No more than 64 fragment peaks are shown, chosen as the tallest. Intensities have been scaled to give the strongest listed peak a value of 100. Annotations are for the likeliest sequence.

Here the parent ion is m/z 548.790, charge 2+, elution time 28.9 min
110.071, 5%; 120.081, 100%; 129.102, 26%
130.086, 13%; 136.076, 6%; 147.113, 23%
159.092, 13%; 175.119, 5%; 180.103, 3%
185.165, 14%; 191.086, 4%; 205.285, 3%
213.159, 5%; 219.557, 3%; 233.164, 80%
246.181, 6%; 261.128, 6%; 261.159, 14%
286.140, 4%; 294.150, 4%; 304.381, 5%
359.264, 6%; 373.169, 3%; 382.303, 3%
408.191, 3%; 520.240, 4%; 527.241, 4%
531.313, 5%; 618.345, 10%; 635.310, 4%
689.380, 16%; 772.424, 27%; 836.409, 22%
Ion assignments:
  147.113 y1+ +K
  246.181 y2+ +V
  359.264 y3+ +L
  531.313 y5+ +GD
  618.345 y6+ +S
  689.380 y7+ +A
  836.409 y8+ +M(+15.99)
  261.159 b2+ +FI
  408.191 b3+ +M(+15.99)
  129.102 y1-H2O+
  130.086 y1-NH3+
  772.424 y8-CH4SO+
  233.164 a2+
  185.165 LV-CO internal
  213.159 LV internal
  261.128 IM(+15.99) internal
  286.140 GDL internal
  373.169 SGDL internal
  120.081 Imm-F
Best match: FIM(+15.99)ASGDLVK (very strong)
Calculated monoisotopic mass: 1095.5634 Da | Share of listed intensity explained: 85% | Bond coverage: 7 of 9 | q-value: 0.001 | Order not shown by the fragments: F1-I2, G6-D7

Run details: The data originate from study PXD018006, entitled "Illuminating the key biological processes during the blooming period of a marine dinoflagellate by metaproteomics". Sample organism: Prorocentrum donghaiense. Sample conditions: material: cells (field phytoplankton); setting: coastal sea, dinoflagellate bloom area; extract: tryptic peptides, high-pH reversed-phase fraction. Digested with trypsin. Fragmentation was carried out by HCD, with Q Exactive HF as the instrument.